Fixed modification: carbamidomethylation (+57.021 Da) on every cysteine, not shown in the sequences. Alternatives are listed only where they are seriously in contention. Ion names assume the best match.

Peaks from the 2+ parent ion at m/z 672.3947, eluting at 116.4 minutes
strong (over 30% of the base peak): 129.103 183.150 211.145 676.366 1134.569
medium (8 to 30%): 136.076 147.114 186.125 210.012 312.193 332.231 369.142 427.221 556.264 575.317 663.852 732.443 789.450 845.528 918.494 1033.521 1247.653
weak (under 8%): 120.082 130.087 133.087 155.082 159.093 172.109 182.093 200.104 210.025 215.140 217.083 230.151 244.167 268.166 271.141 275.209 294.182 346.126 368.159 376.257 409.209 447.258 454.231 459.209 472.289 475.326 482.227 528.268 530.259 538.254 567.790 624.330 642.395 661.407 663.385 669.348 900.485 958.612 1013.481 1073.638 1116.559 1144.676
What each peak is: 147.114: y1, 275.209: y2, 376.257: y3, 475.326: y4, 661.407: y5, 732.443: y6, 845.528: y7, 958.612: y8, 1073.638: y9, 1144.676: y10, 200.104: b2, 271.141: b3, 129.103: y1-H2O, 130.087: y1-NH3, 182.093: b2-H2O, 368.159: b4-H2O, 369.142: b4-NH3, 482.227: b5-NH3, 172.109: a2, 663.385: parent-H2O++, 159.093: Imm-W
Assignment: QAADIIAWVTKK
Match probability: 0.90
Mass error: +10.4 ppm
Matched intensity: 23%
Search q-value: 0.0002
Protein: Protein disulfide-isomerase (Pdi, P54399)
Position in protein: 121-132
Measured neutral mass: 1342.775 Da
Residues whose order the peaks leave open: Q1-A2

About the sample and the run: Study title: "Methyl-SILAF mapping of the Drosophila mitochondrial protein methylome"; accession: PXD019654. This sample is of Drosophila melanogaster origin. Digest: trypsin. Fragmentation mode: HCD.